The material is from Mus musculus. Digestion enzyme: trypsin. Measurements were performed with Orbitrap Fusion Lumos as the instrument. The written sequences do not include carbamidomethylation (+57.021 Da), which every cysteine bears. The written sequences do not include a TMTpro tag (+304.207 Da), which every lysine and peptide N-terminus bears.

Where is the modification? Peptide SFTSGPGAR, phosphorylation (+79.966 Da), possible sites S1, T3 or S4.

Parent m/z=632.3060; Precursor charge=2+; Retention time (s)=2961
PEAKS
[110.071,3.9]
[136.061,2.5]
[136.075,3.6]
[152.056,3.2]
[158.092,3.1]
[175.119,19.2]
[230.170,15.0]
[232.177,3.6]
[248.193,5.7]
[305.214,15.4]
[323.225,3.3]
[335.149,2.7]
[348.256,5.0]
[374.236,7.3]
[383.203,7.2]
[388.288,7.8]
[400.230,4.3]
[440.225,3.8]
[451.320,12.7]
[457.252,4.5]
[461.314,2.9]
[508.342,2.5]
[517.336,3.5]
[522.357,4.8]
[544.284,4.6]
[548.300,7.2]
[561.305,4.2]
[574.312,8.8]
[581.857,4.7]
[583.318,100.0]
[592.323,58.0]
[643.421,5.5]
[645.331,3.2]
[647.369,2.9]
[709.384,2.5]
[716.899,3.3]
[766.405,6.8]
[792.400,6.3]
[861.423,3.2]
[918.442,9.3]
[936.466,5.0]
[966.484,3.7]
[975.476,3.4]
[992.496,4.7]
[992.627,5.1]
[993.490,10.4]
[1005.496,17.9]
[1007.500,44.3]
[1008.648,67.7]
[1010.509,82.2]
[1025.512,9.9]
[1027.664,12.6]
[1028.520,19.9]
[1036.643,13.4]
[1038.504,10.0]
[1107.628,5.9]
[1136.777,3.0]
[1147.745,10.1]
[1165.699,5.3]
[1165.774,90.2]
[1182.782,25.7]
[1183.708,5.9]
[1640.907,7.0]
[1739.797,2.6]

The modification must be on S1, not on T3, to fit y7 at 645.331 and y8 at 792.400. What is seen for y6 at 544.284, y7 at 645.331 and y8 at 792.400 fits S1 and does not fit S4. S[Phospho]FTSGPGAR, modified at S1.

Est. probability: 99%
Fragment annotation: y1-NH3 at 158.092, y1 at 175.119, intact tag at 305.214, y4-NH3 at 383.203, y4 at 400.230, y5-NH3 at 440.225, y5 at 457.252, y6 at 544.284, p-H3PO4++ at 583.318, y7 at 645.331, b4-H3PO4 at 709.384, b5-H3PO4 at 766.405, y8 at 792.400